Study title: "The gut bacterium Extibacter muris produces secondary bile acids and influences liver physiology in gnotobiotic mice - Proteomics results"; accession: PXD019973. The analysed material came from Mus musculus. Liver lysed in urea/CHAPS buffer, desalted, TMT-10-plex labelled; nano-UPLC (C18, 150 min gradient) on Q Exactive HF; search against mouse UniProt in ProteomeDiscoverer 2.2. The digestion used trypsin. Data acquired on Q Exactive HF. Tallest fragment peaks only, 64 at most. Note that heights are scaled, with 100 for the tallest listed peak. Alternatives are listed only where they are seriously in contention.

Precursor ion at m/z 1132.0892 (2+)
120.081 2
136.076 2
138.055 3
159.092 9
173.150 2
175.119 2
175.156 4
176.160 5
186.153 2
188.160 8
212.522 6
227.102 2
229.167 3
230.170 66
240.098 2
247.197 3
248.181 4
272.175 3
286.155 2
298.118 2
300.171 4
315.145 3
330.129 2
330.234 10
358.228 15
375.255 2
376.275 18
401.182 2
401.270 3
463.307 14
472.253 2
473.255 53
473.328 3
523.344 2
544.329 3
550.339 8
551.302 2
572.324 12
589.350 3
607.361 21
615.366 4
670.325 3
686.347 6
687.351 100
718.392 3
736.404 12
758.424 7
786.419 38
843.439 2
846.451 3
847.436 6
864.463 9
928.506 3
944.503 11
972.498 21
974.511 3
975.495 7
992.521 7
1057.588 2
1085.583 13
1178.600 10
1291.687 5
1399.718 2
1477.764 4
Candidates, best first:
1. [TMT6plex]-QDVDVWLWQQEGSSK[TMT6plex] | 0.99
Mods: a TMT 6/10/11-plex tag on the N-terminus and a TMT 6/10/11-plex tag on K15
Chemical formula: C96[13C]8H157N23[15N]2O31
Theoretical neutral mass: 2262.1686 Da
Share of listed intensity explained: 87%
Backbone bonds with an ion: 14 of 14
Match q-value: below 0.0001
Species: Mus musculus
Order not shown by the fragments: none
Labelled peaks:
120.081 2 ?
136.076 2 ?
138.055 3 ?
159.092 9 W immonium
173.150 2 ?
175.119 2 ?
175.156 4 ?
176.160 5 ?
186.153 2 ?
188.160 8 ?
212.522 6 ?
227.102 2 ?
229.167 3 ?
230.170 66 tag ion
240.098 2 ?
247.197 3 ?
248.181 4 ?
272.175 3 int WL-CO
286.155 2 int VW
298.118 2 ?
300.171 4 int WL
315.145 3 int WQ
330.129 2 int DVD
330.234 10 a1
358.228 15 b1
375.255 2 ?
376.275 18 y1
401.182 2 int DVW
401.270 3 ?
463.307 14 y2
472.253 2 ?
473.255 53 b2
473.328 3 ?
523.344 2 ?
544.329 3 a3
550.339 8 y3
551.302 2 ?
572.324 12 b3
589.350 3 y4-H2O
607.361 21 y4
615.366 4 ?
670.325 3 b4-NH3
686.347 6 ?
687.351 100 b4
718.392 3 y5-H2O
736.404 12 y5
758.424 7 a5
786.419 38 b5
843.439 2 ?
846.451 3 y6-H2O
847.436 6 y6-NH3
864.463 9 y6
928.506 3 ?
944.503 11 a6
972.498 21 b6
974.511 3 y7-H2O
975.495 7 y7-NH3
992.521 7 y7
1057.588 2 a7
1085.583 13 b7
1178.600 10 y8
1291.687 5 y9
1399.718 2 b9
1477.764 4 y10